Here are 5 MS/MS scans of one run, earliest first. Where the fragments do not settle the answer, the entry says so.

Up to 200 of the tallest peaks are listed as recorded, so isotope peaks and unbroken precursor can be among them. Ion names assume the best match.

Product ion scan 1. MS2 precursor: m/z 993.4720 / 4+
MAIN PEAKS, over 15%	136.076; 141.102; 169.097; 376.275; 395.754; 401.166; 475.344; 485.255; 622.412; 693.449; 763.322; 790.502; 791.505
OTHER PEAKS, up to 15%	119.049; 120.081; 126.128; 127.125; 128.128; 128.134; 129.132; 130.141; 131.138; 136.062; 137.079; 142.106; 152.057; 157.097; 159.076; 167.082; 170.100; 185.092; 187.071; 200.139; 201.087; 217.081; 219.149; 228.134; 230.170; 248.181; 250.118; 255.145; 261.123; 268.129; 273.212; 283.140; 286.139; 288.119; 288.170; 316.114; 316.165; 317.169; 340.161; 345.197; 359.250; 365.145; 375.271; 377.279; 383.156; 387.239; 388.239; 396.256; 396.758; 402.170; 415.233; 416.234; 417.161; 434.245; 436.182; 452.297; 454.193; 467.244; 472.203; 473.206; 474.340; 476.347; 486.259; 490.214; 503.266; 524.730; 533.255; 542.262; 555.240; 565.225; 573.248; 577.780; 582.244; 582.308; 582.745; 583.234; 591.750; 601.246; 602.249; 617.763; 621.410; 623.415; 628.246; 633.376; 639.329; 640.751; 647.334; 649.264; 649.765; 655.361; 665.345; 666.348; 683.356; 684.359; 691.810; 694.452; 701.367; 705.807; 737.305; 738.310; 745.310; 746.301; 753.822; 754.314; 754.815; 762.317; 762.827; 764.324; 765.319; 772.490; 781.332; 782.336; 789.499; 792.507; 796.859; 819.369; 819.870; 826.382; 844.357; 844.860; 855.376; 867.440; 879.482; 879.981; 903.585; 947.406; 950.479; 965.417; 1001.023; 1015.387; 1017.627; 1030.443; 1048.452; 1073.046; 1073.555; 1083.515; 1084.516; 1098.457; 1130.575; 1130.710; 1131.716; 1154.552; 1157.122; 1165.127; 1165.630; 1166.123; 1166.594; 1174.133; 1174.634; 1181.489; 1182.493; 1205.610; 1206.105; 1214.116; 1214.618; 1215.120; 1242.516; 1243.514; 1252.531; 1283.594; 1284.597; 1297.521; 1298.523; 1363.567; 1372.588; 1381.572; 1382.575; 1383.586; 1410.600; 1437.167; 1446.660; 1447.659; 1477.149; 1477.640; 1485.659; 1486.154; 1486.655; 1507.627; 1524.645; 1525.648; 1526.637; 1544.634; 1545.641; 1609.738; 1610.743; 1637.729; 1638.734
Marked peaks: 790.502 (y5+); 763.322 (b5-H2O+); 376.275 (y1+); 622.412 (y3+); 791.505 (y5+ iso1); 169.097 (int PA); 485.255 (b3-H3PO4+); 475.344 (y2+); 395.754 (y5++); 136.076 (imm Y); 693.449 (y4+); 141.102 (int PA-CO); 401.166 (int PSTD); 127.125 (reporter); 683.356 (b5-H3PO4+); 230.170 (tag ion); 764.324 (b5-H2O+ iso1); 131.138 (reporter); 601.246 (int PSTDAE); 316.165 (int PAF); 129.132 (reporter); 396.256 (y5++ iso1); 623.415 (y3+ iso1); 130.141 (reporter); 128.134 (reporter); 1214.618 (y20++ iso1); 126.128 (reporter); 345.197 (b1+); 781.332 (b5+); 1381.572 (b11+); 694.452 (y4+ iso1); 377.279 (y1+ iso1); 476.347 (y2+ iso1); 1283.594 (b11-H3PO4+); 472.203 (int PSTDA); 1214.116 (y20++); 583.234 (b3+); 416.234 (b2+); 1215.120 (y20++ iso2); 486.259 (b3-H3PO4+ iso1); 1486.154 (b26-H3PO4++ iso1); 1083.515 (b9-H3PO4+); 283.140 (int PAN); 1382.575 (b11+ iso1); 120.081 (imm F); 387.239 (y5-NH3++); 684.359 (b5-H3PO4+ iso1); 792.507 (y5+ iso2); 201.087 (int AE); 1446.660 (b12-H3PO4+); 268.129 (int TPS-H2O); 1284.597 (b11-H3PO4+ iso1); 1447.659 (b12-H3PO4+ iso1); 782.336 (b5+ iso1); 1206.105 (y20-NH3++ iso1); 200.139 (int LN-CO); 1181.489 (b9+); 602.249 (int PSTDAE iso1); 1486.655 (b26-H3PO4++ iso2); 228.134 (int LN); 1205.610 (y20-NH3++); 185.092 (int PS); 903.585 (y6+); 1544.634 (b12+); 1084.516 (b9-H3PO4+ iso1); 415.233 (int PAFV); 402.170 (int PSTD iso1); 170.100 (int PA iso1); 187.071 (int DA); 316.114 (int DAE); 452.297 (y6++); 1182.493 (b9+ iso1); 582.308 (b4-H3PO4+); 879.482 (y12++); 1130.710 (y8+); 1131.716 (y8+ iso1); 1545.641 (b12+ iso1); 947.406 (b7-H2O+); 867.440 (b7-H3PO4+); 565.225 (b3-H2O+); 1048.452 (b8-H2O+); 137.079 (imm Y iso1); 317.169 (int PAF iso1); 1073.555 (y17++ iso1); 157.097 (int PS-CO); 417.161 (int TDAE); 879.981 (y12++ iso1); 1363.567 (b23++); 167.082 (int PS-H2O); 1485.659 (b26-H3PO4++); 288.119 (int TDA); 340.161 (int PANG); 142.106 (int PA-CO iso1); 217.081 (int TD); 1252.531 (b10+); 1154.552 (b10-H3PO4+); 628.246 (int DRIY(ph)); 1017.627 (y7+); 1073.046 (y17++); 261.123 (int YP); 555.240 (a3+); 159.076 (int DA-CO); 965.417 (b7+); 286.139 (int TPS); 396.758 (y5++ iso2); 128.128 (reporter); 359.250 (y1-NH3+); 473.206 (int PSTDA iso1); 1001.023 (y15++); 1383.586 (b11+ iso2)
Peptide call: (tmt)-DAS(ph)PTPSTDAEYPANGSGADRIY(ph)DLNIPAFVK(tmt), 90%; alternatively (tmt)-DAS(ph)PTPSTDAEYPANGS(ph)GADRIYDLNIPAFVK(tmt), 5%
These differ only in where the modification sits.
Protein's organism: Homo sapiens
Order taken from the database: P4-T5, P6-S7, T8-D9, P13-N15, G16-S17, G18-D20, R21-Y23

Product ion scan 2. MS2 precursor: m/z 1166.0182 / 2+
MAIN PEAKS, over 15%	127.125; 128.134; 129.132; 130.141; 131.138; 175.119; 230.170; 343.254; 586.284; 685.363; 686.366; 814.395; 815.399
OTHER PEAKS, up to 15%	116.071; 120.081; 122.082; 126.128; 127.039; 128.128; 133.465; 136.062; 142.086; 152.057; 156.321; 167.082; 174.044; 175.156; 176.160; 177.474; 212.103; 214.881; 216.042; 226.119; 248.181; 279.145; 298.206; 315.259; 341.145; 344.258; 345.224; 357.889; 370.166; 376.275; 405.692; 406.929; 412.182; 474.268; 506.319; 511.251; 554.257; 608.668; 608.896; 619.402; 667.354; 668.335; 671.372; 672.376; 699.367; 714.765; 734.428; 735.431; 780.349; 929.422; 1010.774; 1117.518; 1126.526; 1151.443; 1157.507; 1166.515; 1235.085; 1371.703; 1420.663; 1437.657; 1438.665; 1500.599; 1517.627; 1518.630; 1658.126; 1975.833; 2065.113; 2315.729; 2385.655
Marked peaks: 685.363 (y6+); 814.395 (b4+); 686.366 (y6+ iso1); 230.170 (tag ion); 815.399 (b4+ iso1); 130.141 (reporter); 128.134 (reporter); 129.132 (reporter); 131.138 (reporter); 586.284 (b2+); 127.125 (reporter); 175.119 (y1+); 343.254 (b1+); 126.128 (reporter); 315.259 (a1+); 345.224 (y3+); 699.367 (b3+); 671.372 (a3+); 212.103 (int PN); 1517.627 (y12+); 412.182 (int PNEA); 668.335 (y6-NH3+); 667.354 (y6-H2O+); 672.376 (a3+ iso1); 216.042 (imm Y(ph)); 128.128 (reporter); 120.081 (imm F); 341.145 (int PNE); 511.251 (int PNEAV); 1500.599 (y12-NH3+); 474.268 (y4+); 1157.507 (parent-NH3++); 344.258 (b1+ iso1)
Peptide call: (tmt)-IY(ph)IDPFTY(ph)EDPNEAVR, 95%
Order taken from the database: P5-D10, P11-N12, A14-V15

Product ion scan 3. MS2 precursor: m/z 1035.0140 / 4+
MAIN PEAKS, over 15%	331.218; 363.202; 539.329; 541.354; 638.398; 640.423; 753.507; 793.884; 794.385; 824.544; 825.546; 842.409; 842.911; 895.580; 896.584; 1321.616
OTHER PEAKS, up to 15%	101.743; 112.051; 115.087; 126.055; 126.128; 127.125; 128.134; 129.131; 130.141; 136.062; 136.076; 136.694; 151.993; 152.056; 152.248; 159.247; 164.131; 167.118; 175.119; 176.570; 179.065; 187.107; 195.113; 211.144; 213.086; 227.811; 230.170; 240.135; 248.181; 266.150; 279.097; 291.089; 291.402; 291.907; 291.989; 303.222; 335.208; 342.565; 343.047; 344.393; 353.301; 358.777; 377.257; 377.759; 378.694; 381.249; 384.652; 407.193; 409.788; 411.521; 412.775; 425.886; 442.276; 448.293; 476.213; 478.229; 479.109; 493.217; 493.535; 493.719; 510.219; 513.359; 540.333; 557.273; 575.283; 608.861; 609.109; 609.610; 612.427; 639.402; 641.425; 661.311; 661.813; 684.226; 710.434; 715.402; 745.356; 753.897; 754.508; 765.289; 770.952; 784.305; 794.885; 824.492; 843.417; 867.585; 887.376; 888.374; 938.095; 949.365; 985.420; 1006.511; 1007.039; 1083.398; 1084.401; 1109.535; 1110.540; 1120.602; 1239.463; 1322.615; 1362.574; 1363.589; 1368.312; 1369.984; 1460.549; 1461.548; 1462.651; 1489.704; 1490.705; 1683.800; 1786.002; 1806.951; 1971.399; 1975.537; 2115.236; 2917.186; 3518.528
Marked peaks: 895.580 (b7+); 640.423 (b4+); 824.544 (b6+); 539.329 (y5+); 896.584 (b7+ iso1); 793.884 (y14++); 794.385 (y14++ iso1); 753.507 (b5+); 842.409 (y15++); 842.911 (y15++ iso1); 638.398 (y6+); 363.202 (int APPP); 825.546 (b6+ iso1); 331.218 (b1+); 1321.616 (y11+); 541.354 (b3+); 641.425 (b4+ iso1); 794.885 (y14++ iso2); 661.311 (y11++); 130.141 (reporter); 745.356 (y13++); 129.131 (reporter); 128.134 (reporter); 1109.535 (y9+); 266.150 (int APP); 127.125 (reporter); 136.076 (imm Y); 230.170 (tag ion); 126.128 (reporter); 1489.704 (y13+); 540.333 (y5+ iso1); 754.508 (b5+ iso1); 195.113 (int PP); 175.119 (y1+); 513.359 (a3+); 661.813 (y11++ iso1); 1683.800 (y15+); 843.417 (y15++ iso2); 1490.705 (y13+ iso1); 510.219 (int PPAED); 1322.615 (y11+ iso1); 612.427 (a4+); 639.402 (y6+ iso1); 167.118 (int PP-CO); 211.144 (int PL); 1110.540 (y9+ iso1); 407.193 (int PPPD); 303.222 (a1+); 478.229 (int PPAPD); 867.585 (a7+); 575.283 (int PPPAPD); 684.226 (int PDLY(ph)D); 442.276 (y4+); 240.135 (int AAP); 213.086 (int PD)
Peptide call: (tmt)-TPLVLAAPPPDSPPAEDVY(ph)DVPPPAPDLY(ph)DVPPGLR, 80%; alternatively (tmt)-TPLVLAAPPPDS(ph)PPAEDVYDVPPPAPDLY(ph)DVPPGLR, 10%
These differ only in where the modification sits.
Protein's organism: Homo sapiens

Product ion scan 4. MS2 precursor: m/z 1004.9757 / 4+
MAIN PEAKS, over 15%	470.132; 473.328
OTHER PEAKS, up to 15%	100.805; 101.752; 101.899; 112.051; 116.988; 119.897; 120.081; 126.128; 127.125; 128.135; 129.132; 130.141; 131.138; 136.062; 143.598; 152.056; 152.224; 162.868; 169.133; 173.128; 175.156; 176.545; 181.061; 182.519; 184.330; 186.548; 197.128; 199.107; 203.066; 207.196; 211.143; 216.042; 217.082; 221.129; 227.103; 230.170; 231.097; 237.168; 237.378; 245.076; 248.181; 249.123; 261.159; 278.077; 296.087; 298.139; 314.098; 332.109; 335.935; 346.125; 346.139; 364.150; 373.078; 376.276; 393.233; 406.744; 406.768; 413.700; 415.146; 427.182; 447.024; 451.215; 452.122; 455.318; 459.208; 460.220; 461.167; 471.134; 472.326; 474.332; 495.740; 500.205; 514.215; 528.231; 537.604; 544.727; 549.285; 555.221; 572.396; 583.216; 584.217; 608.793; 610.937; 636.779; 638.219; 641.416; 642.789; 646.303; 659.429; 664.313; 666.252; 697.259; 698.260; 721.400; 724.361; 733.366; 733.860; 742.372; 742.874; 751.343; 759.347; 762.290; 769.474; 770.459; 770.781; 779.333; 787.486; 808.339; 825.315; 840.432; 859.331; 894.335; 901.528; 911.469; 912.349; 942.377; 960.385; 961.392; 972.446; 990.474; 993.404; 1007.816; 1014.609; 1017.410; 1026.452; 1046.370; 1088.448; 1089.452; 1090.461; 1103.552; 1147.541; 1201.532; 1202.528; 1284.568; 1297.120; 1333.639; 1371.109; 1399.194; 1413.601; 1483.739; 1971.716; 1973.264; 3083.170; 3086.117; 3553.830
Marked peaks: 473.328 (y2+); 470.132 (int PEY(ph)); 583.216 (int PEY(ph)I); 762.290 (b4+); 1201.532 (b9+); 659.429 (y4+); 1088.448 (b8+); 474.332 (y2+ iso1); 742.372 (y10++); 572.396 (y3+); 129.132 (reporter); 230.170 (tag ion); 127.125 (reporter); 376.276 (y1+); 825.315 (int PEY(ph)INQ); 697.259 (int PEY(ph)IN); 227.103 (int PE); 120.081 (imm F); 130.141 (reporter); 733.860 (y10-NH3++); 128.135 (reporter); 901.528 (y6+); 742.874 (y10++ iso1); 990.474 (b8-H3PO4+); 332.109 (int EDS); 314.098 (int EDS-H2O); 169.133 (int PV-CO); 131.138 (reporter); 346.125 (int TED); 664.313 (b4-H3PO4+); 1284.568 (b10-H2O+); 1103.552 (b9-H3PO4+); 126.128 (reporter); 197.128 (int PV); 787.486 (y5+); 393.233 (b1+); 231.097 (int TE); 770.459 (y5-NH3+); 942.377 (b6-H2O+); 840.432 (y12++); 960.385 (b6+); 549.285 (b3-H3PO4+); 237.168 (y2++); 1413.601 (b11-H2O+); 1202.528 (b9+ iso1); 471.134 (int PEY(ph) iso1); 1014.609 (y7+); 1483.739 (y10+); 666.252 (int PVPEY(ph)); 203.066 (int SD); 249.123 (int TF); 217.082 (int DT); 1090.461 (b8+ iso2); 1089.452 (b8+ iso1); 199.107 (int PT); 1017.410 (b7+); 779.333 (int PVPEY(ph)I); 364.150 (int DTF); 216.042 (imm Y(ph)); 769.474 (y5-H2O+); 698.260 (int PEY(ph)IN iso1); 1333.639 (b11-H3PO4+); 733.366 (y10-H2O++); 459.208 (int LTED); 346.139 (int DTF-H2O); 961.392 (b6+ iso1); 584.217 (int PEY(ph)I iso1); 211.143 (int LP); 452.122 (int PEY(ph)-H2O); 373.078 (int EY(ph)); 455.318 (y2-H2O+); 641.416 (y4-H2O+); 221.129 (int TF-CO); 261.159 (int FL); 245.076 (int ED)
Peptide call: (tmt)-YS(ph)SDPTGALTEDSIDDTFLPVPEY(ph)INQSVPK(tmt), 50%; alternatively (tmt)-YSS(ph)DPTGALTEDSIDDTFLPVPEY(ph)INQSVPK(tmt), 50%
These differ only in where the modification sits.
Protein's organism: Homo sapiens

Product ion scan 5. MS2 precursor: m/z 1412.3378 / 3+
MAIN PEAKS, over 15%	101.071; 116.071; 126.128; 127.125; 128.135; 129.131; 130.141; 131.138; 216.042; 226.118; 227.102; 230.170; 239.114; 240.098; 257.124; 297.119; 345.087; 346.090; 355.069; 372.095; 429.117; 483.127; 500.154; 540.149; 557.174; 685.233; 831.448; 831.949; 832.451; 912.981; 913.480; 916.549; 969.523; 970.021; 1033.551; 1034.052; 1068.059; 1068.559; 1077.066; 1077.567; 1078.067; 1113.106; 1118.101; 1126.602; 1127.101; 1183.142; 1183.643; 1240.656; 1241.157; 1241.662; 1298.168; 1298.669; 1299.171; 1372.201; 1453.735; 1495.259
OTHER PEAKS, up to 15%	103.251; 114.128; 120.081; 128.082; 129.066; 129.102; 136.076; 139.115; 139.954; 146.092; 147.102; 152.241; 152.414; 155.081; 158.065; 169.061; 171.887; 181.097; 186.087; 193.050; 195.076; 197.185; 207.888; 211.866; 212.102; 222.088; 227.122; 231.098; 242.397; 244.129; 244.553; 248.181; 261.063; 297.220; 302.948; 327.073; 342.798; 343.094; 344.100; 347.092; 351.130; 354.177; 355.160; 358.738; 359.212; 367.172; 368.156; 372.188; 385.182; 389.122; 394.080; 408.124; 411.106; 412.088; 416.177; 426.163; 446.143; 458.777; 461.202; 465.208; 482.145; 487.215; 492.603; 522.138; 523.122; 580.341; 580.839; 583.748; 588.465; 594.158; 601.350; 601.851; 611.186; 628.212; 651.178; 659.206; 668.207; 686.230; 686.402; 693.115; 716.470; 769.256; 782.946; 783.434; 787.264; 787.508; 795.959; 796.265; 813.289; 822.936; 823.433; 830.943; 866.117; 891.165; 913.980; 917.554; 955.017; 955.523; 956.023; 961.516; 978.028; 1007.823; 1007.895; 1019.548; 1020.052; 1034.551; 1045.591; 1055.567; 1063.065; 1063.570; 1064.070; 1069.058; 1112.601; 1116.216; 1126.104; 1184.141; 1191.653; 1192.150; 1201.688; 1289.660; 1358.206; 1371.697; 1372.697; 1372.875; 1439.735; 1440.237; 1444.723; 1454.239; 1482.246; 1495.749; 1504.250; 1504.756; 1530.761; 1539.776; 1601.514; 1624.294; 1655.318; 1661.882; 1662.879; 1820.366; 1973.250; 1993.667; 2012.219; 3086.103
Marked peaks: 831.949 (b10++ iso1); 831.448 (b10++); 1298.669 (b18++ iso1); 227.102 (y2-NH3+); 226.118 (y2-H2O+); 1241.157 (b17++ iso1); 1034.052 (b13++ iso1); 1077.567 (b14++ iso1); 116.071 (y1+); 1298.168 (b18++); 127.125 (reporter); 1127.101 (b15++ iso1); 1299.171 (b18++ iso2); 126.128 (reporter); 1068.059 (b14-H2O++); 1240.656 (b17++); 130.141 (reporter); 1077.066 (b14++); 1241.662 (b17++ iso2); 128.135 (reporter); 1033.551 (b13++); 969.523 (b12++); 129.131 (reporter); 1068.559 (b14-H2O++ iso1); 1126.602 (b15++); 913.480 (b11++ iso1); 230.170 (tag ion); 131.138 (reporter); 1183.643 (b16++ iso1); 916.549 (b4+); 216.042 (imm Y(ph)); 1078.067 (b14++ iso2); 1183.142 (b16++); 1372.201 (b19++ iso1); 832.451 (b10++ iso2); 912.981 (b11++); 101.071 (imm Q); 970.021 (b12++ iso1); 1372.697 (b19++ iso2); 1661.882 (b10+); 136.076 (imm Y); 359.212 (b1+); 1662.879 (b10+ iso1); 355.160 (y3-NH3+); 354.177 (y3-H2O+); 1371.697 (b19++); 1034.551 (b13++ iso2); 1069.058 (b14-H2O++ iso2); 244.129 (y2+); 1289.660 (b18-NH3++); 716.470 (b2+); 120.081 (imm F); 787.508 (b3+); 913.980 (b11++ iso2); 385.182 (int QQQ); 1201.688 (b6+); 461.202 (int PTFD); 601.851 (b6++ iso1); 1045.591 (b5+); 823.433 (b10-NH3++ iso1); 822.936 (b10-NH3++); 917.554 (b4+ iso1); 1184.141 (b16++ iso2); 426.163 (int FDY); 458.777 (b4++); 601.350 (b6++); 372.188 (y3+); 358.738 (b2++); 416.177 (int TEGQ); 227.122 (y2-H2O+ iso1)
Peptide call: (tmt)-EK(tmt)AEERPTFDYLQSVLDDFY(ph)TATEGQYQQQP, 45%; alternatively (tmt)-EK(tmt)AEERPTFDYLQSVLDDFYTATEGQY(ph)QQQP, 40%; alternatively (tmt)-EK(tmt)AEERPTFDYLQSVLDDFYT(ph)ATEGQYQQQP, 5%; alternatively (tmt)-EK(tmt)AEERPTFDYLQSVLDDFYTAT(ph)EGQYQQQP, 5%
These differ only in where the modification sits.
Protein's organism: Homo sapiens

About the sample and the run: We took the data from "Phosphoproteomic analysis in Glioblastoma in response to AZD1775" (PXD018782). The sample was sourced from Homo sapiens. Conditions of this sample: strain: patient-derived xenograft line GBM84; material: glioblastoma xenograft tumour tissue; health: glioblastoma; method: TMT6plex labelling. The enzyme used for digestion was trypsin. Fragmentation type: HCD.